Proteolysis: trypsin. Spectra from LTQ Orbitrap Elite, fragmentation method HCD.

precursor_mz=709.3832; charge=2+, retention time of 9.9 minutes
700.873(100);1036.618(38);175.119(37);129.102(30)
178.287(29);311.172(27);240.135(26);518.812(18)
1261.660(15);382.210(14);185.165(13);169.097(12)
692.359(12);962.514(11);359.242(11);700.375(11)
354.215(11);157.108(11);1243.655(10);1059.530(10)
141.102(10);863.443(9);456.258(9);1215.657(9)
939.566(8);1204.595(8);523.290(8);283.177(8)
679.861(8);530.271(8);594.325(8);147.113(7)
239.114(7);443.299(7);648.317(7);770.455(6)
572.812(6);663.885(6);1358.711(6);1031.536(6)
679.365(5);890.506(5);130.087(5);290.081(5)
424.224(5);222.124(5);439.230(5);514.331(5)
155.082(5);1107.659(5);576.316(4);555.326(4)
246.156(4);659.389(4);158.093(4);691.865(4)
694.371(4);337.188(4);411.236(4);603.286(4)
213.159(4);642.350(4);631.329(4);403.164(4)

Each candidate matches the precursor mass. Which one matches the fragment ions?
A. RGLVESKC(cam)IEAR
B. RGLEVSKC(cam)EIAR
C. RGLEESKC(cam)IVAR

Candidate B, RGLEVSKC(cam)EIAR.

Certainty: very strong
Annotated peaks: 157.11 [y1-H2O], 158.09 [y1-NH3], 175.12 [y1], 246.16 [y2], 359.24 [y3], 403.16 [C(cam)EI internal], 439.23 [b4-NH3], 456.26 [b4], 530.27 [b9^2+], 555.33 [b5], 631.33 [y11^2+], 648.32 [y5], 700.38 [prec-H2O^2+], 700.87 [prec-NH3^2+], 770.46 [b7], 863.44 [y7], 962.51 [y8], 1031.54 [a9], 1059.53 [b9], 1215.66 [a11], 1243.66 [b11], 1261.66 [y11]